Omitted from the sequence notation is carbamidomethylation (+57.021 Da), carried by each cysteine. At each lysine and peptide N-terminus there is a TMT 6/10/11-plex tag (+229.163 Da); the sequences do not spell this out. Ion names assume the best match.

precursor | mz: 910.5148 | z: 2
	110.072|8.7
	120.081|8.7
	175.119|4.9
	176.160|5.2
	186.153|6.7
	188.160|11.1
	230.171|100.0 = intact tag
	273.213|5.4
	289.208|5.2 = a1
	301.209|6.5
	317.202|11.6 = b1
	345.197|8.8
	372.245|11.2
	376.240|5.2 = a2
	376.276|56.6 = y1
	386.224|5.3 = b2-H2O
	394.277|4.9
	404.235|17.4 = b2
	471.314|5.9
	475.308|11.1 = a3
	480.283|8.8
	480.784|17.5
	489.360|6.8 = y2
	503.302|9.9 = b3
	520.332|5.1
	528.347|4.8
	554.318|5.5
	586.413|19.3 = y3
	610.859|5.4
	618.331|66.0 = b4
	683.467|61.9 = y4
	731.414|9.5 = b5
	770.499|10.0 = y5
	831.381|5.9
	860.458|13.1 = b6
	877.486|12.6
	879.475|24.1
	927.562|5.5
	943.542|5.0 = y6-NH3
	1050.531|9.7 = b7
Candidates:
1. SSVDLEW(+3.99)SPPLK: high
Elemental formula: C77[13C]8H136N16[15N]2O25
Monoisotopic mass: 1819.0133 Da
Precursor error: +1.0 ppm
Precursor neutral mass: 1819.015 Da

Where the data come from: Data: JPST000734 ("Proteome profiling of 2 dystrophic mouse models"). Sample species: Mus musculus. Conditions of this sample: strain: C57BL/6 background; material: tibialis anterior muscle; health: mixed: healthy and Duchenne muscular dystrophy models; time: 80 weeks of age; multiplexed genotypes: wild type, mdx, mdx52 (3 mice each); fraction: IEF fraction 41. Enzyme used for proteolysis: trypsin. Instrument: Q Exactive (fragmentation by HCD).